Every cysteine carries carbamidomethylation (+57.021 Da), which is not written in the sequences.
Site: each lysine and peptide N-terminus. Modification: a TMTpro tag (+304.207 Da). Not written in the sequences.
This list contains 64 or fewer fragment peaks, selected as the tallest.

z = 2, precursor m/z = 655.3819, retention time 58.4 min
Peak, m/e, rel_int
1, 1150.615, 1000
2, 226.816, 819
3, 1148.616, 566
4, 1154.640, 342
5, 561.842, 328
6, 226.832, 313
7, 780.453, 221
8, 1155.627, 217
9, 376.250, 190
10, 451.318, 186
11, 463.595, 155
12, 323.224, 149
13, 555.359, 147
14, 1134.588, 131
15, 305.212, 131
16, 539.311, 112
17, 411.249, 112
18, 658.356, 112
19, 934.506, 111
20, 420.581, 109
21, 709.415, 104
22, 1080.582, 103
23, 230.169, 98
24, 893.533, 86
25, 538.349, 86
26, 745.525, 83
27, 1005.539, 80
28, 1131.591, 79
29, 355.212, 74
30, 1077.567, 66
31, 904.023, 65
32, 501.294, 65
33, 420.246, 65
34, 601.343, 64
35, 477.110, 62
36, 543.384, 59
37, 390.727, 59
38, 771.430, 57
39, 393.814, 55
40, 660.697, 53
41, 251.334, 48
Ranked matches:
* AYLGALQNR	fairly confident, 90%
Modified residues: only the fixed ones
Precursor error: +1.4 ppm
Cleavages seen: 6 of 8
Protein: Flagellin (hag, Q6MI33)
Protein's organism: Bdellovibrio bacteriovorus
Observed mass: 1308.749 Da
Peak identities: cleaved tag 305.21, b1 376.25, b2 539.31, y5 601.34, y6 658.36, b4 709.42, b5 780.45, b6 893.53, y8 934.51

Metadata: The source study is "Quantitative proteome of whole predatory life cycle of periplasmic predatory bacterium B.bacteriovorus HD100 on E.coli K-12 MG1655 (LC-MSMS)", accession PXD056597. Derived from Bdellovibrio bacteriovorus HD100. Conditions of this sample: strain: HD100 and K-12 MG1655; material: cell pellet; genotype: wild type; medium: Ca/HEPES buffer. Enzyme used for proteolysis: trypsin. The instrument was Orbitrap Fusion Lumos.